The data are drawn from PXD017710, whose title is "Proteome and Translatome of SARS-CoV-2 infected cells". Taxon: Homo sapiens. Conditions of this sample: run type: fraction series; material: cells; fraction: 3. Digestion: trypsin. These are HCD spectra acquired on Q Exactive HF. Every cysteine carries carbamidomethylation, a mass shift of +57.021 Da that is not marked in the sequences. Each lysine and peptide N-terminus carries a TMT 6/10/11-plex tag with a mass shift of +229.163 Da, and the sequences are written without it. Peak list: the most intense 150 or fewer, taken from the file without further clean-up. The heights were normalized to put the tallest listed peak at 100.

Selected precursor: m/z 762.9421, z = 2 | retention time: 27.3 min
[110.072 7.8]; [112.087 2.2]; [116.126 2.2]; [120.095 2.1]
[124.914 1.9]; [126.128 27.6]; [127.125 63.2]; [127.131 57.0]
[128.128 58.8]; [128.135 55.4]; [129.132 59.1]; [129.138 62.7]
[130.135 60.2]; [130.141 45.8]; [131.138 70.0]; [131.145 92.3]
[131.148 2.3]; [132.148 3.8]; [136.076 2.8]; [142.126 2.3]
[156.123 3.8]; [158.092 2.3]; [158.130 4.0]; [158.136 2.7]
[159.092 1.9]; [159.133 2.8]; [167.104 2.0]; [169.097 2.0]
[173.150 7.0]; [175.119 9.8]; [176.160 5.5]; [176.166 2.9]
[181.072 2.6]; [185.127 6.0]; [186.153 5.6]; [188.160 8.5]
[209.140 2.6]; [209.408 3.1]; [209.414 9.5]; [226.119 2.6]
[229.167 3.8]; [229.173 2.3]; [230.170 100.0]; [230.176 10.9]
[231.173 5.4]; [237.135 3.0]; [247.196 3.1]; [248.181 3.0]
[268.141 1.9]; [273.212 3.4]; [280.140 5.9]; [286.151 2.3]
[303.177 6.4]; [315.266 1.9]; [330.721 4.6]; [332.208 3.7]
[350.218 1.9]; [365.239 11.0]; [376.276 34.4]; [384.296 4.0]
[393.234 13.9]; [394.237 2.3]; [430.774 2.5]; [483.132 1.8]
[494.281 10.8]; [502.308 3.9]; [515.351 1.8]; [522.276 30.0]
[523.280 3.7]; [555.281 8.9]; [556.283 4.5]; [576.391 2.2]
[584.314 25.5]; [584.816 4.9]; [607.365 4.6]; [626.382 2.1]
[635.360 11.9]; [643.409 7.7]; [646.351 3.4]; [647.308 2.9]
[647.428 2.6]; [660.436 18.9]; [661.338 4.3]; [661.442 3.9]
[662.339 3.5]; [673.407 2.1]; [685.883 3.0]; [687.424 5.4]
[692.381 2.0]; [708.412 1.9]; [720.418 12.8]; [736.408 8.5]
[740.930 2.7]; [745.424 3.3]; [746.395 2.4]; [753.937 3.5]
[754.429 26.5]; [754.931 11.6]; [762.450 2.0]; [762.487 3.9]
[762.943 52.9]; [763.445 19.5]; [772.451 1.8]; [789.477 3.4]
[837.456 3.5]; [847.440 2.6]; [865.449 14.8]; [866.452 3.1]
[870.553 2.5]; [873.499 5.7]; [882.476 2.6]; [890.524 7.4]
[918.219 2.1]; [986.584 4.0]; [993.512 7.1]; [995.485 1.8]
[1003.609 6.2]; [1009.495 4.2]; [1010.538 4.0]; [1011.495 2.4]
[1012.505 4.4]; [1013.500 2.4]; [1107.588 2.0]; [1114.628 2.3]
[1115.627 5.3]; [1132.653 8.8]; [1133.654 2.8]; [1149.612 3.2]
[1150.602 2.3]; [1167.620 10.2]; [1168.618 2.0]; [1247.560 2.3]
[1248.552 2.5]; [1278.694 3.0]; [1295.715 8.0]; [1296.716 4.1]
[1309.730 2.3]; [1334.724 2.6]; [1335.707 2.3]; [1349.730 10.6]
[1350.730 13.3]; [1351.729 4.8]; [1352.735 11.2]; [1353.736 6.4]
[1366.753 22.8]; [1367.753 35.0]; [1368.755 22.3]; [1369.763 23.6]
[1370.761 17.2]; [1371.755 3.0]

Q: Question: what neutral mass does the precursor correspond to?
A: A neutral mass of 1523.870 Da follows from (m/z − 1.00728) × 2.

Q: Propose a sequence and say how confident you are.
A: YEITEQRK
Est. probability: 99%

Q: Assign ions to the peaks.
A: imm(R-NH3) = 112.09, reporter = 126.13, reporter = 127.13, reporter = 127.13, reporter = 128.13, reporter = 128.14, reporter = 129.13, reporter = 129.14, reporter = 130.14, reporter = 130.14, reporter = 131.14, reporter = 131.15, reporter = 131.15, reporter M+1 = 132.15, imm(Y) = 136.08, intact tag = 230.17, intact tag M+1 = 231.17, a(1) = 365.24, y(1) = 376.28, b(1) = 393.23, b(1) M+1 = 394.24, a(2) = 494.28, y(6)^2 = 502.31, y(2)-NH3 = 515.35, b(2) = 522.28, b(2) M+1 = 523.28, a(3) = 607.37, b(3) = 635.36, y(3)-NH3 = 643.41, y(3) = 660.44, y(3) M+1 = 661.44, a(4) = 708.41, b(4) = 736.41, precursor-H2O^2 = 753.94, precursor-NH3^2 = 754.43, precursor-NH3^2 M+1 = 754.93, precursor^2 = 762.94, precursor^2 M+1 = 763.45, y(4)-NH3 = 772.45, y(4) = 789.48, a(5) = 837.46, b(5)-H2O = 847.44, b(5) = 865.45, b(5) M+1 = 866.45, y(5)-NH3 = 873.50, y(5) = 890.52, y(6)-NH3 = 986.58, b(6) = 993.51, y(6) = 1003.61, y(7)-NH3 = 1115.63, y(7) = 1132.65, y(7) M+1 = 1133.65, b(7) = 1149.61